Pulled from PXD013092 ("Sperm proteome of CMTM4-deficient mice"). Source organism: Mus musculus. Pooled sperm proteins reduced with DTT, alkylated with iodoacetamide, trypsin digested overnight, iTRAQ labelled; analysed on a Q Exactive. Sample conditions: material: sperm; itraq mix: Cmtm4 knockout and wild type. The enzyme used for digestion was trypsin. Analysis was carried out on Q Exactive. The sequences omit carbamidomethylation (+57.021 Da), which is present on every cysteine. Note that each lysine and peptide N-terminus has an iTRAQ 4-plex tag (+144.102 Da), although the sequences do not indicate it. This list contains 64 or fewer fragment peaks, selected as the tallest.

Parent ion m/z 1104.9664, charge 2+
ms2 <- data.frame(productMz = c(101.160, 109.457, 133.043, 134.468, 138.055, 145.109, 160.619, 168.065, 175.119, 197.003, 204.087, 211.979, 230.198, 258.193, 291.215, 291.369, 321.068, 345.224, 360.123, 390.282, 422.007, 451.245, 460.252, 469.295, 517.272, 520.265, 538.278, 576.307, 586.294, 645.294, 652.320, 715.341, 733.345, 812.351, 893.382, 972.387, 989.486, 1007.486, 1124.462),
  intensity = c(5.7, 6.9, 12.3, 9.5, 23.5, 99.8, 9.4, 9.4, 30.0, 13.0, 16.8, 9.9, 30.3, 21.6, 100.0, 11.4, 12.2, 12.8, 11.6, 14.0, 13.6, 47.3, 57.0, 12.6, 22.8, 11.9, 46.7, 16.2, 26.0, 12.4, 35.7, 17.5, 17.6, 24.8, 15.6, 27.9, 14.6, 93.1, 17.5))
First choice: LSDGSECSSGICCNSCK
Probability correct: 99%
Modifications: only the fixed ones; Molecular formula: C78[13C]6H141N25[15N]2O34S4; Monoisotopic mass: 2207.9159 Da; Precursor mass error: +1.1 ppm; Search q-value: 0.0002; Observed mass: 2207.918 Da
Fragment assignments:
m/z 133.04: immonium C(cam)
m/z 145.11: tag ion
m/z 230.20: a(1)
m/z 258.19: b(1)
m/z 291.22: y(1)
m/z 321.07: int. CC
m/z 345.22: b(2)
m/z 451.25: y(2)
m/z 460.25: b(3)
m/z 517.27: b(4)
m/z 520.27: y(3)-H2O
m/z 538.28: y(3)
m/z 586.29: b(5)-H2O
m/z 652.32: y(4)
m/z 715.34: b(6)-H2O
m/z 733.35: b(6)
m/z 812.35: y(5)
m/z 893.38: b(7)
m/z 972.39: y(6)
m/z 1124.46: b(10)